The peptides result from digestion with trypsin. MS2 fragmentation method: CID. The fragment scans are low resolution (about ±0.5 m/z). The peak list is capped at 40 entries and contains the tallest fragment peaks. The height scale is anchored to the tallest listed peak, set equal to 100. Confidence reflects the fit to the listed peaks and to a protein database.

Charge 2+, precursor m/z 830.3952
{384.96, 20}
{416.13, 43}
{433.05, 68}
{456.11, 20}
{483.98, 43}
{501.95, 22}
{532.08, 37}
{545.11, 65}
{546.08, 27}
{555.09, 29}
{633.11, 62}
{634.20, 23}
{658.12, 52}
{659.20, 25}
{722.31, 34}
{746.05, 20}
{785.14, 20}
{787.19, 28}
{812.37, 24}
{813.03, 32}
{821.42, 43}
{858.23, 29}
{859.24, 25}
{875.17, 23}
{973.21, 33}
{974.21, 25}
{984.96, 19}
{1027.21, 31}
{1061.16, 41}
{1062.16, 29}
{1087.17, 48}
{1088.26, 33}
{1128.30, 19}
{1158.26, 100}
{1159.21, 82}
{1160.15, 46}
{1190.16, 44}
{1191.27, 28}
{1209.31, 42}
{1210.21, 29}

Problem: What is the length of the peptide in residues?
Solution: A total of 16 residues.

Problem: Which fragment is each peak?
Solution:
m/z 416.13: y4
m/z 545.11: y5 +E
m/z 658.12: y6 +I
m/z 787.19: y7 +E
m/z 858.23: y8 +A
m/z 973.21: y9 +D
m/z 1087.17: y10 +N
m/z 1158.26: y11 +A
m/z 722.31: y14^2 +EGV
m/z 501.95: b5
m/z 384.96: b4-H2O
m/z 483.98: b5-H2O
m/z 555.09: b6-H2O
m/z 785.14: b8-NH3
m/z 821.42: parent-H2O^2
m/z 546.08: y5 13C
m/z 659.20: y6 13C
m/z 974.21: y9 13C
m/z 1088.26: y10 13C
m/z 1159.21: y11 13C

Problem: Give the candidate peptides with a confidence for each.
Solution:
1. ESEGVANDAEIEGLAR, very high, 99%

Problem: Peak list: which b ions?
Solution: b5.

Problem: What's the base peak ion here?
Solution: Assignment for m/z 1158.26: y11, i.e. the last 11 residues (ANDAEIEGLAR), charge 1+.

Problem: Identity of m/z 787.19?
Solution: It is y7 at m/z 787.19: the last 7 residues (EIEGLAR), charge 1+.

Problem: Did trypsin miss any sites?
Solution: No missed sites.